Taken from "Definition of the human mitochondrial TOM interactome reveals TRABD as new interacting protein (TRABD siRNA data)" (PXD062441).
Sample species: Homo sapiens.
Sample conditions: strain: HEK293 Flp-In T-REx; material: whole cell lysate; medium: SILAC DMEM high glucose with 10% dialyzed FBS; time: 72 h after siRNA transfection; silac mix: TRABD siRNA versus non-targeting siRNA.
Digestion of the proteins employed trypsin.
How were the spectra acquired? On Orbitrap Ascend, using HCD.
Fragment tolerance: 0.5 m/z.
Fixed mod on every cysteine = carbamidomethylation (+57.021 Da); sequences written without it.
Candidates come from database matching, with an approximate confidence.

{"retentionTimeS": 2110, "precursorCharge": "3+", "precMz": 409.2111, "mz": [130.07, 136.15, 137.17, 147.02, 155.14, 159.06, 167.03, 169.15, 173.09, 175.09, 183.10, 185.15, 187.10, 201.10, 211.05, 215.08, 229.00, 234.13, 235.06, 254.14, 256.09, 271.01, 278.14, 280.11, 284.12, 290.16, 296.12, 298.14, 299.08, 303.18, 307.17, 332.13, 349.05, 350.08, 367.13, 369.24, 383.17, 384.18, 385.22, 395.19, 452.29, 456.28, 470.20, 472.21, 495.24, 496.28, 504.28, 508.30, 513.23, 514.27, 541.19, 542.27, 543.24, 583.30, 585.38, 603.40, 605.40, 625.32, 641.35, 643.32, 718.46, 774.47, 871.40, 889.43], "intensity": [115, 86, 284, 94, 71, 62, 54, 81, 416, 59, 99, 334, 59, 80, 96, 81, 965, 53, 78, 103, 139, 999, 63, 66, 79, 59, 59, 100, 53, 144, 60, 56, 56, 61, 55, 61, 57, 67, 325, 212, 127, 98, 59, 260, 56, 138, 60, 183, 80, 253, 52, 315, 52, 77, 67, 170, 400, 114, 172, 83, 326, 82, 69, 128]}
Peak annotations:
* 169.15 = b3(2+)
* 173.09 = a2
* 183.10 = b2-18
* 185.15 = y1
* 201.10 = b2
* 298.14 = y2
* 385.22 = y3
* 452.29 = b4
* 496.28 = y4-18
* 504.28 = y8-18(2+)
* 513.23 = y8(2+)
* 514.27 = y4
* 583.30 = b5
* 625.32 = y5-18
* 643.32 = y5
* 774.47 = y6
* 871.40 = y7-18
* 889.43 = y7
Best candidate: SLK[+8.0142]DMEESIR[+10.0083] 99%
PTMs: a heavy SILAC label on K3 and a heavy SILAC label on R10
Theoretical neutral mass: 1224.6139 Da
Bond coverage: 8 of 9